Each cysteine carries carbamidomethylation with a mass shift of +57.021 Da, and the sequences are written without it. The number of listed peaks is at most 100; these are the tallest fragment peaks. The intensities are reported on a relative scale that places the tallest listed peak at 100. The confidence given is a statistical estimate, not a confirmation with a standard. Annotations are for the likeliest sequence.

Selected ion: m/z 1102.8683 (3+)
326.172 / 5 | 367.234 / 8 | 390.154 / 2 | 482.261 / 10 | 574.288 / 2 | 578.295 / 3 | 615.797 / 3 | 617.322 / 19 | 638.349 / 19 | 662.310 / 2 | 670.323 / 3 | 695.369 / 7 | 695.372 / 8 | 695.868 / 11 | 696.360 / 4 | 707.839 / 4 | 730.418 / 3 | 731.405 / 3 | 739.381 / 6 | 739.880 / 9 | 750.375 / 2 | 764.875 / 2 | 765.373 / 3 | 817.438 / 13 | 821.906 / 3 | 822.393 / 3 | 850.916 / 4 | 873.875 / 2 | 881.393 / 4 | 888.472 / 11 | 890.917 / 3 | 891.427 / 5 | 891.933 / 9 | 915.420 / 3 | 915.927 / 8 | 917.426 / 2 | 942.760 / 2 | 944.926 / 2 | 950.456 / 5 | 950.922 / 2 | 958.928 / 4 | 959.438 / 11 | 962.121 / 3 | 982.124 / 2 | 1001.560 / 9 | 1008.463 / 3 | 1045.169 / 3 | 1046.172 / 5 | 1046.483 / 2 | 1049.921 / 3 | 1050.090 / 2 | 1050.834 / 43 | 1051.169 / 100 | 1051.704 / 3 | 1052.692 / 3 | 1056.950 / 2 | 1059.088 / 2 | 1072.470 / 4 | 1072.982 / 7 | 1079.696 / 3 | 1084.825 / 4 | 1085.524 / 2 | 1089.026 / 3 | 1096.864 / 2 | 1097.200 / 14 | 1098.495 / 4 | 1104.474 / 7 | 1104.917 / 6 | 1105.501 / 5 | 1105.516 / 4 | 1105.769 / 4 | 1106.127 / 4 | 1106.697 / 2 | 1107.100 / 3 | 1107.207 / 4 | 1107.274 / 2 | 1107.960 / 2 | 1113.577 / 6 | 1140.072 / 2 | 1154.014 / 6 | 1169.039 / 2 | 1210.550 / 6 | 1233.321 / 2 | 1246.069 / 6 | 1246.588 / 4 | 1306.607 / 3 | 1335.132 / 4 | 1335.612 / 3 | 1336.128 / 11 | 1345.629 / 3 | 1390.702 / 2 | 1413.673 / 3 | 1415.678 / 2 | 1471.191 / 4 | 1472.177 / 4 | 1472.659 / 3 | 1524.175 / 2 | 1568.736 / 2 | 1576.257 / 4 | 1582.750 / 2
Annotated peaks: 617.322 y5, 730.418 y6, 817.438 y7, 888.472 y8, 1001.560 y9, 1390.702 y12, 695.868 y12^2, 739.381 y13^2, 1089.026 y19^2, 1169.039 y20^2, 1306.607 y22^2, 1335.132 y23^2, 1050.834 y28^3, 367.234 b4, 482.261 b5, 638.349 b7, 695.372 b8, 707.839 b13^2, 915.420 b17^2, 958.928 b18^2, 1345.629 b25^2, 1524.175 b28^2, 1096.864 prec-H2O^3, 1097.200 prec-NH3^3, 326.172 PID internal, 574.288 PEYLA internal, 739.880 y13^2 iso1, 1051.169 y28^3 iso1
Proposed sequence: GVPIDGVGFQCHFINGMSPEYLASIDQNIK
Posterior probability: 99%
Other candidates: none found
Mods: only the fixed ones
Molecular formula: C147H224N38O45S2
Error: -0.6 ppm
Share of listed intensity explained: 54%
Backbone bonds with an ion: 16 of 29
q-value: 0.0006
Protein: Endo-1,4-beta-xylanase Z (xynZ, P10478)
Residues the ladder does not order: G1-V2, P3-I4, G6-V7, F9-Q10, H12-F13, I14-M17, P19-Y21, D26-N28, I29-K30

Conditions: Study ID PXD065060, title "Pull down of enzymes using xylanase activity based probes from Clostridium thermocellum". Derived from Acetivibrio thermocellus DSM 2360. Sample details: strain: DSM 2360; material: secretome; medium: MTC medium with cellobiose. The peptides result from digestion with trypsin. These spectra were measured on timsTOF HT.